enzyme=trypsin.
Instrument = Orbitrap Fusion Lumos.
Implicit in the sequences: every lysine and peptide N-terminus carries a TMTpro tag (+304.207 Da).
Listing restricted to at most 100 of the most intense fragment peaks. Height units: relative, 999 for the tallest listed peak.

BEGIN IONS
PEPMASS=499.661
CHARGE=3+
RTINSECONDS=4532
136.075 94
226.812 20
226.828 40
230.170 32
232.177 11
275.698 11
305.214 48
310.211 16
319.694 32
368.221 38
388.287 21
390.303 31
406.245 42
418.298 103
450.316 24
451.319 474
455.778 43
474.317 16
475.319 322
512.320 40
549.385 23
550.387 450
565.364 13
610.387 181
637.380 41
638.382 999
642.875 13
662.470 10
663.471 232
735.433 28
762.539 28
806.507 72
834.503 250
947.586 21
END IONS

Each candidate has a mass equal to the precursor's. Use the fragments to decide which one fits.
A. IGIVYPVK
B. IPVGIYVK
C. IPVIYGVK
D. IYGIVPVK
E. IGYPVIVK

It is E, IGYPVIVK.

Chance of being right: 99%
Annotation: 638.382 = b3, 451.319 = y1, 550.387 = y2, 475.319 = b2, 834.503 = b5, 663.471 = y3, 610.387 = a3, 418.298 = b1, 136.075 = immonium Y, 806.507 = a5, 305.214 = intact tag, 390.303 = a1, 735.433 = b4, 762.539 = y4, 947.586 = b6, 310.211 = internal PVI, 275.698 = y2^2+